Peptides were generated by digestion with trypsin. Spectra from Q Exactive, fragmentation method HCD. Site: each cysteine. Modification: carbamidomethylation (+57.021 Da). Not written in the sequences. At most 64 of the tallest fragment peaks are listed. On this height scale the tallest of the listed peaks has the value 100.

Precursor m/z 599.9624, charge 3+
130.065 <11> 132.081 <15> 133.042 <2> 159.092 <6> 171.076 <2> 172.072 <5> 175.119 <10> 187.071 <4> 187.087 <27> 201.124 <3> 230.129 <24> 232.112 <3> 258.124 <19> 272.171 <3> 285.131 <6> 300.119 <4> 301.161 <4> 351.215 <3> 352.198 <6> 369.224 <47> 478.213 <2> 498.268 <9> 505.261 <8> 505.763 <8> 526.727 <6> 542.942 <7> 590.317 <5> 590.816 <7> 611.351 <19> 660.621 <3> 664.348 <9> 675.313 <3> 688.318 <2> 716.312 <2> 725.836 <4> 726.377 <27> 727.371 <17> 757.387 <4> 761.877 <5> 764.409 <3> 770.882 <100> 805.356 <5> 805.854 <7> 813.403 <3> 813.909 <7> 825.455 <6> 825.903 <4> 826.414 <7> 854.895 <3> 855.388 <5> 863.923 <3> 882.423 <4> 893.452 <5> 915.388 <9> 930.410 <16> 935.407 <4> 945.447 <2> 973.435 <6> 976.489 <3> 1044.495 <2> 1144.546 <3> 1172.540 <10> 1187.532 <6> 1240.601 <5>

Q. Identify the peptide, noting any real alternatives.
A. AWSGRPASCVDLEPPR - secure

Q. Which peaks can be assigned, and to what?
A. y1 (175.119), y2 (272.171), y3 (369.224), y4 (498.268), y5 (611.351), y7 (825.455), y11 (1240.601), y13^2 (727.371), y14^2 (770.882), y15^2 (863.923), b2 (258.124), b7 (726.377), b8 (813.403), b9 (973.435), b11 (1187.532), y3-H2O (351.215), y3-NH3 (352.198), y14-H2O^2 (761.877), b9-H2O^2 (478.213), a2 (230.129), int SGR (301.161), immonium C(cam) (133.042), immonium W (159.092)

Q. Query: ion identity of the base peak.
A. Assignment for m/z 770.882: y14^2, i.e. the last 14 residues (SGRPASCVDLEPPR), charge 2+.

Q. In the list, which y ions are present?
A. y1, y2, y3, y4, y5, y7, y11, y13, y14 and y15.

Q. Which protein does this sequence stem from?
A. Sushi-repeat-containing protein SRPX (Srpx, Q9R0M3), residues 166 to 181.

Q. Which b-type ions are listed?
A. b2, b7, b8, b9 and b11.